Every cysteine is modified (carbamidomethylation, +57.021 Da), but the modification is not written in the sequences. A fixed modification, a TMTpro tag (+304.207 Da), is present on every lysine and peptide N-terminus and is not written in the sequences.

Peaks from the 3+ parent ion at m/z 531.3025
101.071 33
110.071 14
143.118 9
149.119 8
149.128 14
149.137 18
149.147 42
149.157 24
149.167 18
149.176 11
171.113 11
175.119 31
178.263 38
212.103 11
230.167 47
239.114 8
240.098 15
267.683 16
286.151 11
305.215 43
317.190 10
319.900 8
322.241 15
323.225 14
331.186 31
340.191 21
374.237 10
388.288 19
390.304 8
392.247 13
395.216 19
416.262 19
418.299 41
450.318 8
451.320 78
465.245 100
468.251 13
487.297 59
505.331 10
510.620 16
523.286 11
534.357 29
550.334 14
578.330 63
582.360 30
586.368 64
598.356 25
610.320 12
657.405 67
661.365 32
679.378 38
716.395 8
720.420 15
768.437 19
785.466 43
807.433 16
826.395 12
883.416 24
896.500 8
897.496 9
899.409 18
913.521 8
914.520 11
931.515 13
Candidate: CLTQQAVALQR
Confidence: 99%
Mods: only the fixed ones
Molecular formula: C61[13C]7H119N19[15N]2O20S
Precursor error: +1.3 ppm
Explained intensity: 44%
Bond coverage: 9 of 10
Protein match: Clustered mitochondria protein homolog (Cluh, Q5SW19)
Residues: 1198-1208
Species: Mus musculus
Order not shown by the fragments: L9-Q10
Annotated peaks: 101.071 (immonium Q), 175.119 (y1), 286.151 (y2-17), 305.215 (cleaved tag), 416.262 (y3), 465.245 (b1), 487.297 (y4), 550.334 (a2), 578.330 (b2), 586.368 (y5), 657.405 (y6), 661.365 (b3-18), 679.378 (b3), 768.437 (y7-17), 785.466 (y7), 807.433 (b4), 896.500 (y8-17), 897.496 (y8-17 13C), 913.521 (y8)

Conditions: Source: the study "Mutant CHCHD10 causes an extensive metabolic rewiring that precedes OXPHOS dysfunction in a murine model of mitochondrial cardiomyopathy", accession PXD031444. In terms of species, the sample is from Mus musculus. Experimental condition: material: heart. The proteins underwent trypsin digestion. The instrument in this experiment was Orbitrap Fusion Lumos; ions were fragmented by HCD.